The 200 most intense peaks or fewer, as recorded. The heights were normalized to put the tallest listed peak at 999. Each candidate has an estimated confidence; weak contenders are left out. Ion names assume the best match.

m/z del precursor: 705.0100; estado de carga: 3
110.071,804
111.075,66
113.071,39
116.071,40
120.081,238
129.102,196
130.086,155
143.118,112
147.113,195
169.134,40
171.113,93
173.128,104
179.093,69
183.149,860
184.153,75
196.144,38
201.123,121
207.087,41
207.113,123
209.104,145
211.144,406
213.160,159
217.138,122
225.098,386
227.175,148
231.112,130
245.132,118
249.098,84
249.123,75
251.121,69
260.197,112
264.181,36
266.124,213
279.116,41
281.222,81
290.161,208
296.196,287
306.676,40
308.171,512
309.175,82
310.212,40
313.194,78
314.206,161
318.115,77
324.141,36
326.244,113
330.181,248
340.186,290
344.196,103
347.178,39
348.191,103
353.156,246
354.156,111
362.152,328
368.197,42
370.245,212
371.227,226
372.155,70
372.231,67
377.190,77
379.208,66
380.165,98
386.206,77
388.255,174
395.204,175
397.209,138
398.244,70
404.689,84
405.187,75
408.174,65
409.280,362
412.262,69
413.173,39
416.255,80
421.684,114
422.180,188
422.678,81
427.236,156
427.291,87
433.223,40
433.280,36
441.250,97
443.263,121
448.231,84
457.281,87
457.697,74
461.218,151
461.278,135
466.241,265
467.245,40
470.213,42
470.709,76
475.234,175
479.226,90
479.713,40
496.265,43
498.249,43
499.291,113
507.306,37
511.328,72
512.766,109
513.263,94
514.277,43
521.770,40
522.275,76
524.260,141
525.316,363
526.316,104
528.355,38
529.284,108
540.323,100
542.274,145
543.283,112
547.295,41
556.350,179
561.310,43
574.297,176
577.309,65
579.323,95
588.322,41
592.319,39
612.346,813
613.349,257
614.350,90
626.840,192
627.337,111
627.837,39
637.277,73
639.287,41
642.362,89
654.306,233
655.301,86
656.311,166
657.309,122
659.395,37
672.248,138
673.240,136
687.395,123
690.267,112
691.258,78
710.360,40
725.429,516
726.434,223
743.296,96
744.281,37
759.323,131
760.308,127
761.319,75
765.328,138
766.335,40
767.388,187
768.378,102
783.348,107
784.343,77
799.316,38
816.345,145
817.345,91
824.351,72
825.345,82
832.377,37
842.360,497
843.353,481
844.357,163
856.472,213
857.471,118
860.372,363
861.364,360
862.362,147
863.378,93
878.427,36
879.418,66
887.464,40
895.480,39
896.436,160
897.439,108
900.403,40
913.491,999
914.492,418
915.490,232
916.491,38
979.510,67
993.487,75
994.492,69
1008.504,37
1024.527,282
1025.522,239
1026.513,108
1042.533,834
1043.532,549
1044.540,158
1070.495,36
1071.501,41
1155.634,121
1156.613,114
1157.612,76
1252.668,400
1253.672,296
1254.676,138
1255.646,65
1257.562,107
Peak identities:
147.113	y1
260.197	y2
388.255	y3
525.316	y4
612.346	y5
306.676	y5²⁺
725.429	y6
856.472	y7
913.491	y8
1042.533	y9
521.770	y9²⁺
1252.668	y11
626.840	y11²⁺
863.378	b15²⁺
129.102	y1-H2O
130.086	y1-NH3
370.245	y3-H2O
371.227	y3-NH3
507.306	y4-H2O
895.480	y8-H2O
1024.527	y9-H2O
512.766	y9-H2O²⁺
879.418	y15-NH3²⁺
340.186	internal-PIE
353.156	internal-SHQ
379.208	internal-HQL
397.209	internal-PIEG
466.241	internal-LSHQ
110.071	immonium H
120.081	immonium F
111.075	immonium H+i
354.156	internal-SHQ+i
372.231	y3-NH3+i
467.245	internal-LSHQ+i
513.263	y9-H2O²⁺+i
526.316	y4+i
613.349	y5+i
614.350	y5+2i
627.337	y11²⁺+i
627.837	y11²⁺+2i
726.434	y6+i
857.471	y7+i
914.492	y8+i
915.490	y8+2i
916.491	y8+3i
1025.522	y9-H2O+i
1043.532	y9+i
1044.540	y9+2i
1253.672	y11+i
1254.676	y11+2i
Proposed peptide: (+43.01)-AHSFNC(+57.02)TPIEGMLSHQLK
Confidence: probable
Other contenders: -
Formula: C90H141N27O28S2 | Monoisotopic mass: 2111.9881 Da | Precursor error: +9.5 ppm | Bonds covered: 10 of 17 | Source protein: Proliferation-associated protein 2G4 (PA2G4, Q9UQ80)

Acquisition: Sample source (organism): Homo sapiens. The experiment used HCD for fragmentation.